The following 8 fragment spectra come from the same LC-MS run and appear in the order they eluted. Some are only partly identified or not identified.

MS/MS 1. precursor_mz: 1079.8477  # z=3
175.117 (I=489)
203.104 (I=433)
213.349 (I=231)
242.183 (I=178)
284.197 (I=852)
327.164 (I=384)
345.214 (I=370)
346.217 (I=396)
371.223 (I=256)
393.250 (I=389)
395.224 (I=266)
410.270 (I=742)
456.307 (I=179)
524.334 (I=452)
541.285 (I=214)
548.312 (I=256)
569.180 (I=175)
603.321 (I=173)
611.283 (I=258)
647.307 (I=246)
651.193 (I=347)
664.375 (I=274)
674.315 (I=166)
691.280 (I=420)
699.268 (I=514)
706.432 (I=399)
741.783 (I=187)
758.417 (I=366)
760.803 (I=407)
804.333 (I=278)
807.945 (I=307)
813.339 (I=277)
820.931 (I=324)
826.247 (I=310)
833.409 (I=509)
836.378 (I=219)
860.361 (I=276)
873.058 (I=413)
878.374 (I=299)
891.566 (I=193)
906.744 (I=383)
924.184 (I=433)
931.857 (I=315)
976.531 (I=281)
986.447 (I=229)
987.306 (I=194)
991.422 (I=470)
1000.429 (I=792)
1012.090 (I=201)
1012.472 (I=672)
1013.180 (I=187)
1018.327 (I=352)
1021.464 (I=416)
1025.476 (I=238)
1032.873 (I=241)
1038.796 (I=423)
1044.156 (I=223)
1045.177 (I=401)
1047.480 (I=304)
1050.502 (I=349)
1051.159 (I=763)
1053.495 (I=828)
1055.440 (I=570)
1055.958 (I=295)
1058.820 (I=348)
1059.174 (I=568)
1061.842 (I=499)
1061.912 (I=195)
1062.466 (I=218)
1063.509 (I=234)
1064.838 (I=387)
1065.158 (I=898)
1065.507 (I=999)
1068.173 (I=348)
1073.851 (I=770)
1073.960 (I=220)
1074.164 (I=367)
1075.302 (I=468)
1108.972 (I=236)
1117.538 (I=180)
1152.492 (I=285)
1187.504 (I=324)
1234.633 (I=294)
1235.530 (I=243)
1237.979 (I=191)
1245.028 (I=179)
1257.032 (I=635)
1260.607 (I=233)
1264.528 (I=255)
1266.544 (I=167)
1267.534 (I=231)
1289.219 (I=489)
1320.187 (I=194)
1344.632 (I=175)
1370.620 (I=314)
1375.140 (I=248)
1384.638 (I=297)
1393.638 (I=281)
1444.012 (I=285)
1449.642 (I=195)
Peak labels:
- y1, 175.117
- y15-H2O^2, 860.361
- y19^2, 1055.440
- precursor-H2O^3, 1073.851
- precursor-NH3^3, 1074.164
Potential peptides: {"PPTPPEKPQRDLGSEGGC(+57.02)LRETSEEAEDR": 0.20, "TTGIVM(+15.99)DSGDGVTHTVPIYEGYALPHAILR and a calcium ion in place of two protons (+37.947 Da), position not fixed by the fragments": 0.10}
The fragments do not clearly separate these candidates.
Neutral mass: 3236.521 Da

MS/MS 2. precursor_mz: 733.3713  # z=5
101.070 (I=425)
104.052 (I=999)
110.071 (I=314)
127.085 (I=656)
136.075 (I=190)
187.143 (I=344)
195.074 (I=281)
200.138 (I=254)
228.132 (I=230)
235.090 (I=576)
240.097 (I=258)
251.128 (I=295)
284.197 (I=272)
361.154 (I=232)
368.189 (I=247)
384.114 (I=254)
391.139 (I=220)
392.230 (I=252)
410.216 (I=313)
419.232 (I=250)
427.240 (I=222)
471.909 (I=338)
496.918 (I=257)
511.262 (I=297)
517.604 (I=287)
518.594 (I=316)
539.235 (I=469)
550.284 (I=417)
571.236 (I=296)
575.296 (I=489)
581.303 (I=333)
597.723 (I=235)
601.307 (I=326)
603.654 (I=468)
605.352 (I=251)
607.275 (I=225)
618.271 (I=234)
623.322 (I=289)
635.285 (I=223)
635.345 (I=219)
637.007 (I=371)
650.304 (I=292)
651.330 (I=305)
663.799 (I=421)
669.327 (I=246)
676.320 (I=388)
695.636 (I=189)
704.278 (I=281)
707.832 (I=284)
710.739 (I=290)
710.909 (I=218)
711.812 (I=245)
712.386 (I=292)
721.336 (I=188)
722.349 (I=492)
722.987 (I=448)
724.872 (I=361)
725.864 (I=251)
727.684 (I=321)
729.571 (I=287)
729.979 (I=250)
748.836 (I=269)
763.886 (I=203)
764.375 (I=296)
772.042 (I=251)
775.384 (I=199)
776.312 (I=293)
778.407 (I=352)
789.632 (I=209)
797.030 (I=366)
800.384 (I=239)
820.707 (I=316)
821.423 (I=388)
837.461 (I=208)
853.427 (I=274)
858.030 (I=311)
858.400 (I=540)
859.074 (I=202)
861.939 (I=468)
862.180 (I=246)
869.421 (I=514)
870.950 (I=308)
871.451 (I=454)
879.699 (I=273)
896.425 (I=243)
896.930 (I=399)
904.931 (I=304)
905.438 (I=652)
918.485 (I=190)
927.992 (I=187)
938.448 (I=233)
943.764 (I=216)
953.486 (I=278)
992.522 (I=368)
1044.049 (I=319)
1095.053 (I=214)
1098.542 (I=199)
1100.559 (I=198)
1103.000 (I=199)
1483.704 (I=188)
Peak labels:
- imm Q, 101.070
- imm M, 104.052
- imm H, 110.071
- y8^2, 419.232
- y10^2, 550.284
- b16^3, 581.303
- b12^2, 635.345
- y12^2, 651.330
- y13^2, 724.872
- precursor-NH3^5, 729.979
- b14^2, 764.375
- y14^2, 775.384
- y8, 837.461
- y16^2, 869.421
- b16^2, 871.451
- y17-NH3^2, 896.425
- y17-NH3^2+i, 896.930
- y17^2, 904.931
- y17^2+i, 905.438
- b17^2, 927.992
Potential peptides: {"LGQ(+0.98)HVPTLHPTSEELTIAGMTFTTFDLGGHVQAR": 0.40, "LGQHVPTLHPTSEELTIAGMTFTTFDLGGHVQAR as its M+1 isotope": 0.20}
A deamidated peptide is hard to tell from a heavier isotope of the unmodified one.
Neutral mass: 3661.820 Da

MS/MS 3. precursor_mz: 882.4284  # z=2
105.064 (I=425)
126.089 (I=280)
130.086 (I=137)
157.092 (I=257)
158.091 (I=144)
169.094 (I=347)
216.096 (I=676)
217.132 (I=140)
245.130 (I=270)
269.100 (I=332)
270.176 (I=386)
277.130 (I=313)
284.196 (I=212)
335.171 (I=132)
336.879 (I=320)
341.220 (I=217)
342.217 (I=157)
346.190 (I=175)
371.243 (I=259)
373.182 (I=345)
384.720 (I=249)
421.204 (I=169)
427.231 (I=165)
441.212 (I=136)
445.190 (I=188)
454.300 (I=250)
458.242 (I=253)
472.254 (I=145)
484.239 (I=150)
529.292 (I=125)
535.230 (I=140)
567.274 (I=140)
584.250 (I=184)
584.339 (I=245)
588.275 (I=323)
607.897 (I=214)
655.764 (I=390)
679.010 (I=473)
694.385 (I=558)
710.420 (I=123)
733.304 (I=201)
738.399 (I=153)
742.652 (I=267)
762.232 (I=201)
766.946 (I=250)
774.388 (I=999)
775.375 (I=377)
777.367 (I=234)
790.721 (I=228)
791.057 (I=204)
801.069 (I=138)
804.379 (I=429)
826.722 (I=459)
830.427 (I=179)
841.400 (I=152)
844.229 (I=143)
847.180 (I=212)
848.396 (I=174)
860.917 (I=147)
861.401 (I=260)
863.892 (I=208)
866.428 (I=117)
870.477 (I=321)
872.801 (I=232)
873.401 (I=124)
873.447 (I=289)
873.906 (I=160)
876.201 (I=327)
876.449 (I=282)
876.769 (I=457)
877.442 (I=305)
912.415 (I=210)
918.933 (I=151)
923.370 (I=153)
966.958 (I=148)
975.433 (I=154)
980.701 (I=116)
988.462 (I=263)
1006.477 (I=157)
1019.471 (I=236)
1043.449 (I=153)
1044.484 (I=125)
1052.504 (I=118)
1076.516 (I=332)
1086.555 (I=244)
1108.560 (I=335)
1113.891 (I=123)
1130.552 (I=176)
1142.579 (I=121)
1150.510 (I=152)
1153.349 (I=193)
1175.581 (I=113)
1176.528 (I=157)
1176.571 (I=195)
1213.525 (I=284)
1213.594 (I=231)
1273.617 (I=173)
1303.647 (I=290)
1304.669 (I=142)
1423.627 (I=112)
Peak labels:
- y1-NH3, 158.091
- b2, 270.176
- b3, 341.220
- b4, 454.300
- y10^2, 655.764
- y13^2, 804.379
- y6, 848.396
- precursor-H2O^2, 873.401
- precursor-NH3^2, 873.906
- y8, 1019.471
- y9, 1150.510
- y11, 1423.627
Potential peptides: {"(+43.01)-ILALC(+57.02)MGNHELYMR": 0.40}
Neutral mass: 1762.842 Da

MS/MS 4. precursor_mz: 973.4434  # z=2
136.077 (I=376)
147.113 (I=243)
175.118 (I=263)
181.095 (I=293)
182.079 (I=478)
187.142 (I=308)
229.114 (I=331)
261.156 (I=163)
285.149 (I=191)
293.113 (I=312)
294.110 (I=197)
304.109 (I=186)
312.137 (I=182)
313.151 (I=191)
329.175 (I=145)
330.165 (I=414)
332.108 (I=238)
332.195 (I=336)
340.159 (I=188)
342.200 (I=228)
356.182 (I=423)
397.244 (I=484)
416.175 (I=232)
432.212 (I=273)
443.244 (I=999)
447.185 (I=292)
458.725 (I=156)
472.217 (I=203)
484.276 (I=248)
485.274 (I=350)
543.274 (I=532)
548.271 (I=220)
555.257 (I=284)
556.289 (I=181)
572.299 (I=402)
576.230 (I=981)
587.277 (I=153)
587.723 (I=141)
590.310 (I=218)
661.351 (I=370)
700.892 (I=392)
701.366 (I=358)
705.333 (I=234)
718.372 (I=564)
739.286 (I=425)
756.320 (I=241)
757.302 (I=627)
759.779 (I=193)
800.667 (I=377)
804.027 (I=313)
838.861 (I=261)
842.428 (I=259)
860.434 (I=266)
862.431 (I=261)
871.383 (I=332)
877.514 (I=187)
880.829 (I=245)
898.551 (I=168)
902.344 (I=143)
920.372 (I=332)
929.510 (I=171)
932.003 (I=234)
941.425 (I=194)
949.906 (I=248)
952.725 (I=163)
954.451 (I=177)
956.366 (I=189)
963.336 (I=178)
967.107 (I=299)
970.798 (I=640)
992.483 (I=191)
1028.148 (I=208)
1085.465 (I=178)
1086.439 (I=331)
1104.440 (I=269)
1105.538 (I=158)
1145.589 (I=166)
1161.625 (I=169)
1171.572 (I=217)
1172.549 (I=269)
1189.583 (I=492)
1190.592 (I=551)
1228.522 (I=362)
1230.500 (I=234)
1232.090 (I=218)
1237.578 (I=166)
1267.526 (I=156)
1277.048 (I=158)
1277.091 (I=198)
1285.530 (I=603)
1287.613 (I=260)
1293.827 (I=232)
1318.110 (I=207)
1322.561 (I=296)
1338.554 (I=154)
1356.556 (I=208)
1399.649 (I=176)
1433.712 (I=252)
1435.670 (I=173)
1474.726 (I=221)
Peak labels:
- imm Y, 136.077
- y1, 182.079
- a2, 187.142
- y2-H2O, 293.113
- b3, 330.165
- int(SDE), 332.108
- int(IFA), 332.195
- int(LDI), 342.200
- b4, 443.244
- int(PFSD), 447.185
- int(PPNY), 472.217
- b5-H2O, 572.299
- int(PFSDE), 576.230
- b5, 590.310
- b6, 661.351
- b7, 718.372
- y6-H2O, 739.286
- y6, 757.302
- y7-H2O, 902.344
- y7, 920.372
- b11-H2O, 1171.572
- b11-NH3, 1172.549
- b11, 1189.583
- b11+i, 1190.592
- y10, 1228.522
- y11-H2O, 1267.526
- y11, 1285.530
- y12-H2O, 1338.554
- y12, 1356.556
- b13, 1433.712
Potential peptides: {"TLDIFAGPPNYPFSDEY": 0.99}
Chemical formula: C92H124N18O29
Neutral mass: 1944.872 Da

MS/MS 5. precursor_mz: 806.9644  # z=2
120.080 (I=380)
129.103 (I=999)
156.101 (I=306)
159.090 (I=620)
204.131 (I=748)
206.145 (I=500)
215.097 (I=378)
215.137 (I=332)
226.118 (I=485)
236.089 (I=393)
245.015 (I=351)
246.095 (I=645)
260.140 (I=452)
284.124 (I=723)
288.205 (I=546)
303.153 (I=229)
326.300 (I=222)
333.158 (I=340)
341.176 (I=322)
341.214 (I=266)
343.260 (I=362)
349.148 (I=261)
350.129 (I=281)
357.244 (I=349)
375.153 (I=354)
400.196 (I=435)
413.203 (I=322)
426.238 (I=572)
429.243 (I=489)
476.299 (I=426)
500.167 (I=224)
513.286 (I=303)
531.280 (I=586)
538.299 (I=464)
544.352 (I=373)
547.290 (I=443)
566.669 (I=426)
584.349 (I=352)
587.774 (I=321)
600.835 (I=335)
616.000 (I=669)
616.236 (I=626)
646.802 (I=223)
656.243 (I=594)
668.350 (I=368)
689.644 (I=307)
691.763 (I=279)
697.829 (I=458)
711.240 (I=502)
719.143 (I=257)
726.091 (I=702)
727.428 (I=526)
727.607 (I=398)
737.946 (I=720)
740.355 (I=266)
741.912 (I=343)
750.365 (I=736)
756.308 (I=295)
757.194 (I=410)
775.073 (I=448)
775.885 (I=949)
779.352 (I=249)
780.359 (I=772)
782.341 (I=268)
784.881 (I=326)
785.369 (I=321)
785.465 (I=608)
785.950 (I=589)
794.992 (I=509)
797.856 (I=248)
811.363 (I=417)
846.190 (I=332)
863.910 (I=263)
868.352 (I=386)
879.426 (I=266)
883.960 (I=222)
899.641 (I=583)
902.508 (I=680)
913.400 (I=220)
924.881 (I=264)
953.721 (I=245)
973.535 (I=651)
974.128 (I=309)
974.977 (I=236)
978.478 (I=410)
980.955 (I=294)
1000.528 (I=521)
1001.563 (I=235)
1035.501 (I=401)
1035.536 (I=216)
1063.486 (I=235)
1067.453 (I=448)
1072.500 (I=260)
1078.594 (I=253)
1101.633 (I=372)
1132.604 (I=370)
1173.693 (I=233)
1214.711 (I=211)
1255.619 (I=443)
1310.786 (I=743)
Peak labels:
- imm F, 120.080
- y1-H2O, 129.103
- y2, 204.131
- b2, 303.153
- b3, 400.196
- y5, 429.243
- b4, 513.286
- y10, 902.508
- y11, 1001.563
- y14, 1310.786
Potential peptides: {"MK(+43.01)PLVVFVLGGPGAGK": 0.30}
Neutral mass: 1611.914 Da

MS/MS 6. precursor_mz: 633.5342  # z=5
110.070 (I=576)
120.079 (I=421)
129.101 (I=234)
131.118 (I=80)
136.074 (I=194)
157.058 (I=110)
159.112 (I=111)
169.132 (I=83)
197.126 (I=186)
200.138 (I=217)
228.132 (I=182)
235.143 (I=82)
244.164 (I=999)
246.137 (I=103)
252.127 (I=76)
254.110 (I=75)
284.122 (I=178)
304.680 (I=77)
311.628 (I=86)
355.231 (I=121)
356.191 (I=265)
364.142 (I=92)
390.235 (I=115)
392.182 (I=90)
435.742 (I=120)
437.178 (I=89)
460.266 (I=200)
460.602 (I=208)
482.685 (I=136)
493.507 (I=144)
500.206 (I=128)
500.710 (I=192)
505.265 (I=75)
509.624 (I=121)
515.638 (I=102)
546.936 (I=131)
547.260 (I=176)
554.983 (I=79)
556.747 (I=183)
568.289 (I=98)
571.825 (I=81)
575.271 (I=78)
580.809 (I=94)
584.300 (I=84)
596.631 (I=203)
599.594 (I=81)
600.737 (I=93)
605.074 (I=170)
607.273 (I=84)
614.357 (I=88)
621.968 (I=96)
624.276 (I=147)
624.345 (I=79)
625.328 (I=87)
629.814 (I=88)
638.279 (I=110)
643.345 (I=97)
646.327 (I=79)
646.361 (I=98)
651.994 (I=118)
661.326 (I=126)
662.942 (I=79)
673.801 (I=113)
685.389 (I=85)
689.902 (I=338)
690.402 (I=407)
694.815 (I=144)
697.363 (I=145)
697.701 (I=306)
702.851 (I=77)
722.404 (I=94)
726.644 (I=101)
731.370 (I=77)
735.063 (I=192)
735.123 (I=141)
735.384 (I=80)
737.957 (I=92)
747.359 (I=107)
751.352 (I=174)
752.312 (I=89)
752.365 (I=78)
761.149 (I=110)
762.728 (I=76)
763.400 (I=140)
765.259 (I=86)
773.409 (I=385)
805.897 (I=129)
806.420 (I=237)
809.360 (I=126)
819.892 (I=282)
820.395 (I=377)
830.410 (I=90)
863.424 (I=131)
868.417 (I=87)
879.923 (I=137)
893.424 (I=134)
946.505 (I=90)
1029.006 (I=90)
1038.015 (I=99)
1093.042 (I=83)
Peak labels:
- imm H, 110.070
- imm F, 120.079
- y1-H2O, 129.101
- imm Y, 136.074
- a2, 200.138
- b2, 228.132
- y2, 244.164
- int(PGE), 284.122
- int(LQL), 355.231
- b3, 356.191
- int(LYL), 390.235
- int(LDY), 392.182
- y13^3, 460.266
- y13^3+i, 460.602
- y15^3, 554.983
- b5, 584.300
- y13^2, 689.902
- y13^2+i, 690.402
- y6-NH3, 697.363
- y19^3, 722.404
- b6, 747.359
- y20^3, 773.409
- y21^3, 806.420
- b13^2, 819.892
- b13^2+i, 820.395
- b14^2, 893.424
Potential peptides: {"NLQLDYVDLYLIHFPVSVKPGEEVIPK + a calcium ion in place of two protons (+37.947 Da) (site open)": 0.40}
Neutral mass: 3162.635 Da

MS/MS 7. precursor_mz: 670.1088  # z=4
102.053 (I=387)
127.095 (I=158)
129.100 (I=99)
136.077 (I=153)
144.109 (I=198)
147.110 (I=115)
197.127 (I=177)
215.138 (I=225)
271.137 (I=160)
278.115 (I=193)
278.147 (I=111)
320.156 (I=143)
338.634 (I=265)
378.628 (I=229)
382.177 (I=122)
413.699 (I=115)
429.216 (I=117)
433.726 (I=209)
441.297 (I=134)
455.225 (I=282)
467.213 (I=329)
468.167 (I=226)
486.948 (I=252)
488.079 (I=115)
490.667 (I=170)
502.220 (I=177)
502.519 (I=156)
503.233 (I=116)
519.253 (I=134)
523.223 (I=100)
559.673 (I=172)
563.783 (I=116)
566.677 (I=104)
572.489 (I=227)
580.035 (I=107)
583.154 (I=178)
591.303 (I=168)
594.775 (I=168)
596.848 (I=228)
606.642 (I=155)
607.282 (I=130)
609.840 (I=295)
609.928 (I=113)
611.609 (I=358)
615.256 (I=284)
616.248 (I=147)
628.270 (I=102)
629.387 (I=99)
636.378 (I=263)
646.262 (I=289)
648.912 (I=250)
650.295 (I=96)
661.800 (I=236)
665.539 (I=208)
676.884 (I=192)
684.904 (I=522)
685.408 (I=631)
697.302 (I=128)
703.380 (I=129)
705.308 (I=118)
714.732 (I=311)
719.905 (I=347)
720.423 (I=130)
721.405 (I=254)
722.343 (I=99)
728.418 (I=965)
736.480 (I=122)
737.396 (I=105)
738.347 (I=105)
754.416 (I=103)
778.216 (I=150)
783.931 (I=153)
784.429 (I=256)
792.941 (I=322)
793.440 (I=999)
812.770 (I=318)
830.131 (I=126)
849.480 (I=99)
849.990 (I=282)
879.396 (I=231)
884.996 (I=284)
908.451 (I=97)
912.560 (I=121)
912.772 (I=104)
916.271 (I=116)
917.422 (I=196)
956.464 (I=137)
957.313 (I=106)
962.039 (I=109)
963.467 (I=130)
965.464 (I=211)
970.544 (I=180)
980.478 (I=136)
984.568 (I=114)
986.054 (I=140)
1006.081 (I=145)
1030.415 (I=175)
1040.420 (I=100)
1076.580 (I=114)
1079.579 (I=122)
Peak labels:
- a1, 102.053
- imm Y, 136.077
- a2, 215.138
- int(YFA), 382.177
- b7^2, 455.225
- b4-H2O, 502.220
- y7, 629.387
- y12^2, 636.378
- y13^2, 684.904
- y13^2+i, 685.408
- y14-NH3^2, 719.905
- y14^2, 728.418
- b6, 738.347
- y15-H2O^2, 783.931
- y15-NH3^2, 784.429
- y15^2, 792.941
- y16^2, 849.480
- y17^2, 884.996
- y18-NH3^2, 962.039
- b8-NH3, 963.467
- y18^2, 970.544
- b8, 980.478
- y19^2, 1006.081
Potential peptides: {"ELNYFAK(+43.01)ALESPERPFLAILGGAK": 0.35}
Neutral mass: 2676.406 Da

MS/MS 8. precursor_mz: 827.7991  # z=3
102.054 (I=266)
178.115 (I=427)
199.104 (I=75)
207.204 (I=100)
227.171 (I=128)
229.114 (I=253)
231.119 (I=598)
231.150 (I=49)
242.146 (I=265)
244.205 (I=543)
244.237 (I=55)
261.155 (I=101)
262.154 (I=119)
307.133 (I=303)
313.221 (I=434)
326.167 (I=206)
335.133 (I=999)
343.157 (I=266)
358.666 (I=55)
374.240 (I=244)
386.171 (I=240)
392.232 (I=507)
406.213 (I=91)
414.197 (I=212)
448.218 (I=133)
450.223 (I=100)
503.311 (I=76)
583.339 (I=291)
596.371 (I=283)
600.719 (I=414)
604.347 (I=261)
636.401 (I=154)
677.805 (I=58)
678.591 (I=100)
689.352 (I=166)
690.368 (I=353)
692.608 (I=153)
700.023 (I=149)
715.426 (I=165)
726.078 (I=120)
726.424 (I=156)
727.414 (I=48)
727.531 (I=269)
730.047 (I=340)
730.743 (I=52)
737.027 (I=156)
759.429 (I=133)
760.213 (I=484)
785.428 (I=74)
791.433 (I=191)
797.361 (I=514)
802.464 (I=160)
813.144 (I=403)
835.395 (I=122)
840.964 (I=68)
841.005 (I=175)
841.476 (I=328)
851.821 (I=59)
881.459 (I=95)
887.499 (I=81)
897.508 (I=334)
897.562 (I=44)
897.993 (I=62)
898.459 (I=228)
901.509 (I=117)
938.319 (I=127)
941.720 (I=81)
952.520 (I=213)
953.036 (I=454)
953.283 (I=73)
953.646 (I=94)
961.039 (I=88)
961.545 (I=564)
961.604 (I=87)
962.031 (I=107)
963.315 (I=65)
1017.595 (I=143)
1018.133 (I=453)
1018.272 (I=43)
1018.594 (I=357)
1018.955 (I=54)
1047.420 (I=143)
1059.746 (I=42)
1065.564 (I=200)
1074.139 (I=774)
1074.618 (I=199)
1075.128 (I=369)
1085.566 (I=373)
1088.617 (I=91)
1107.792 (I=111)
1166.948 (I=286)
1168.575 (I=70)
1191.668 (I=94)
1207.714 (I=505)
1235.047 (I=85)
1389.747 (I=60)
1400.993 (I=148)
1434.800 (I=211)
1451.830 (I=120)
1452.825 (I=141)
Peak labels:
- imm E, 102.054
- y2, 261.155
- b2, 335.133
- y3, 374.240
- b3, 448.218
- b5, 689.352
- y13^2, 726.424
- b6-NH3, 785.428
- b7, 901.509
- y17-NH3^2, 952.520
- y17^2, 961.039
- y18^2, 1017.595
- y19^2, 1074.139
- y11, 1207.714
- y13-NH3, 1434.800
- y13, 1451.830
- y13+i, 1452.825
Potential peptides: {"(+43.01)-YQLLQLVEPFGVISNHLILNK": 0.35}
Neutral mass: 2480.375 Da

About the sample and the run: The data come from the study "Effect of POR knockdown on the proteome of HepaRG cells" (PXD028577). Source species: Homo sapiens. Recorded for this sample: strain: HepaRG; material: differentiated HepaRG cells. Peptides were produced with trypsin as the protease. Spectra were acquired on 6550 iFunnel Q-TOF LC/MS.